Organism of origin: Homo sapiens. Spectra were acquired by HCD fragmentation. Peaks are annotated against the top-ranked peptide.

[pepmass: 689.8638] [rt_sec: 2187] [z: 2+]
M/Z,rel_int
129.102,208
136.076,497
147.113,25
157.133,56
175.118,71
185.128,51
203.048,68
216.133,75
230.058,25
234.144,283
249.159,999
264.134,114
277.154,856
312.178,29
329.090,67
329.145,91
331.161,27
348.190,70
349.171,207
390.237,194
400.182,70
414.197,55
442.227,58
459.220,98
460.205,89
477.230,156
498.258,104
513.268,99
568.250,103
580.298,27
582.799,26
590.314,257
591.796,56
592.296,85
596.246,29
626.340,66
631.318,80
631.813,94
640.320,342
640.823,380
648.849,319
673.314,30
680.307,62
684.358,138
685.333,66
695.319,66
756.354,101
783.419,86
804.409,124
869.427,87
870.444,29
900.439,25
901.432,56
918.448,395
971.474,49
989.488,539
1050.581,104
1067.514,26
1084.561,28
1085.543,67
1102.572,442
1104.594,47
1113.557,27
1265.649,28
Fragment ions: y1-H2O+ = 129.102, imm Y = 136.076, y1+ = 147.113, int. LA-CO = 157.133, int. LA = 185.128, y2-H2O+ = 216.133, y2+ = 234.144, a2+ = 249.159, b2+ = 277.154, int. NDV = 329.145, y3-H2O+ = 331.161, int. YLA = 348.190, y3+ = 349.171, b3+ = 390.237, int. ANDV = 400.182, int. LAND = 414.197, int. NDVI = 442.227, y4-H2O+ = 459.220, y4-NH3+ = 460.205, y4+ = 477.230, y5+ = 590.314, b6-NH3+ = 673.314, y7+ = 804.409, y8-H2O+ = 900.439, y8-NH3+ = 901.432, y8+ = 918.448, y9-H2O+ = 971.474, y9+ = 989.488, y10-H2O+ = 1084.561, y10-NH3+ = 1085.543, y10+ = 1102.572
Suggested sequence: LYLANDVIQN(deam)SK
P(correct): 95%
Not ruled out: LYLANDVIQ(deam)NSK, probability 5%
The doubt is over which residue is modified.
Modified residues: deamidation on N10 | Molecular formula: C61H99N15O21 | Precursor mass error: -0.7 ppm | Share of listed intensity explained: 67% | Cleavages seen: 9 of 11 | Order taken from the database: L1-Y2, D6-V7